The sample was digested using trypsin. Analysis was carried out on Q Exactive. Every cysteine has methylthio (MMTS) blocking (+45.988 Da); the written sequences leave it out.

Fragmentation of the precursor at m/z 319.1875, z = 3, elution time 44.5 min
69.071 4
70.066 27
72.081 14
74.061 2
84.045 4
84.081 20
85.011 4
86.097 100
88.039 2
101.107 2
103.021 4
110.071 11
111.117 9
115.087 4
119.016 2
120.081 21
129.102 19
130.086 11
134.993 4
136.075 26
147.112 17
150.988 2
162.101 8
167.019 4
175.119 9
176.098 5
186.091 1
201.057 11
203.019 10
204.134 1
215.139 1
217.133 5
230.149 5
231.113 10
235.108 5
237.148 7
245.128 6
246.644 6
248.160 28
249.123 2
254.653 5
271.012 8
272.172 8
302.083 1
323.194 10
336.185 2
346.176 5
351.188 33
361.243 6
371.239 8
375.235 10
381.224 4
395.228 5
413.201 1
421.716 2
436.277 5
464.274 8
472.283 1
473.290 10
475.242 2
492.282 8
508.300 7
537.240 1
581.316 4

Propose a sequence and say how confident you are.
- RGHLPFTK: 99%

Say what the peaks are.
70.066 = imm P, 74.061 = y1^2, 84.081 = imm K-NH3, 86.097 = imm L/I, 101.107 = imm K, 110.071 = imm H, 120.081 = imm F, 129.102 = y1-H2O, 130.086 = y1-NH3, 147.112 = y1, 176.098 = b3^2, 217.133 = internal-PF-CO, 230.149 = y2-H2O, 231.113 = internal-FT-H2O, 245.128 = internal-PF, 246.644 = y4^2, 248.160 = y2, 249.123 = internal-FT, 323.194 = a3, 346.176 = internal-PFT, 351.188 = b3, 395.228 = y3, 436.277 = a4, 464.274 = b4, 492.282 = y4

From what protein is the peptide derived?
Plasma membrane iron permease (FTR1, P40088), residues 318 to 325.

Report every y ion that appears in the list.
y1, y2, y3 and y4.

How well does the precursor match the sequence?
That is an error of +0.8 ppm, since the calculated m/z is 319.1873.

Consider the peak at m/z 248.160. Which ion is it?
Identity of m/z 248.160: y2 - the last 2 residues (TK), charge 1+.